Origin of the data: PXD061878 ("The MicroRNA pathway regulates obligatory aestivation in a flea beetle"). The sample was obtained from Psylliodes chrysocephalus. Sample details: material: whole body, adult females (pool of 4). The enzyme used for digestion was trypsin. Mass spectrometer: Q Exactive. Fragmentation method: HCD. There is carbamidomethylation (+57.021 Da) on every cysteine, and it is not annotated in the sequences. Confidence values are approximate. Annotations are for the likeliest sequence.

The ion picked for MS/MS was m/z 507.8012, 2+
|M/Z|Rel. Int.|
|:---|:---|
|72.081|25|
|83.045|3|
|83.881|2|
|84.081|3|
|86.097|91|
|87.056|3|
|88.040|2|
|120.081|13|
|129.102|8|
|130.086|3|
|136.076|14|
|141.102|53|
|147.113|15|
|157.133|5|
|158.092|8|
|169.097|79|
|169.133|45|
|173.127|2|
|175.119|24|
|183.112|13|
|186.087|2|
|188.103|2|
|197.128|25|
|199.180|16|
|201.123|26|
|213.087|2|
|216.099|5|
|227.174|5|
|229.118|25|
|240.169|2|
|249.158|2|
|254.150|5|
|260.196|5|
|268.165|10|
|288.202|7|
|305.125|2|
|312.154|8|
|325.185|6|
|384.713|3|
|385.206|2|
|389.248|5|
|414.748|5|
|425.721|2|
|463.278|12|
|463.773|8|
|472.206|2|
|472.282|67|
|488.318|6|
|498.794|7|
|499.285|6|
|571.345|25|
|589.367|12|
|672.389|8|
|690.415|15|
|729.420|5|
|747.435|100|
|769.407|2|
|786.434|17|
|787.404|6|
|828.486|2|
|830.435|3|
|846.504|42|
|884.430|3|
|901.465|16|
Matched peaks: y(1) +R at 175.119 | y(2) +L at 288.202 | y(3) +T at 389.248 | y(4) +V at 488.318 | y(5) +T at 589.367 | y(6) +T at 690.415 | y(7) +G at 747.435 | y(8) +V at 846.504 | y(9)++ +P at 472.282 | b(2) +AP at 169.097 | b(3) +V at 268.165 | b(4) +G at 325.185 | y(1)-NH3 at 158.092 | y(7)-H2O at 729.420 | y(8)-H2O at 828.486 | y(8)-H2O++ at 414.748 | y(9)-H2O++ at 463.278 | y(9)-NH3++ at 463.773 | a(2) at 141.102 | a(3) at 240.169 | precursor-H2O++ at 498.794 | precursor-NH3++ at 499.285 | internal PV-CO at 169.133 | internal TV-CO at 173.127 | internal TV-H2O at 183.112 | internal PV at 197.128 | internal TV at 201.123 | internal PVG at 254.150 | immonium V at 72.081 | immonium L/I at 86.097
Proposed sequence: APVGTTVTLR (confidence 0.99)
Chemical formula: C44H79N13O14
Theoretical neutral mass: 1013.5869 Da
Error: +0.9 ppm
Intensity explained: 75%
Backbone bonds with an ion: 9 of 9
Source protein: Basement membrane-specific heparan sulfate proteoglycan core protein (PSYICH_LOCUS13547, A0A9P0D2X8)
Order not shown by the fragments: none
Probably co-isolated: LDNTPDVIK, 2+, precursor 507.78. Ions: y(1) at 147.113 | b(2) at 229.118 | y(2) at 260.196 | y(5) at 571.345 | y(6) at 672.389 | y(7) at 786.434 | y(8) at 901.465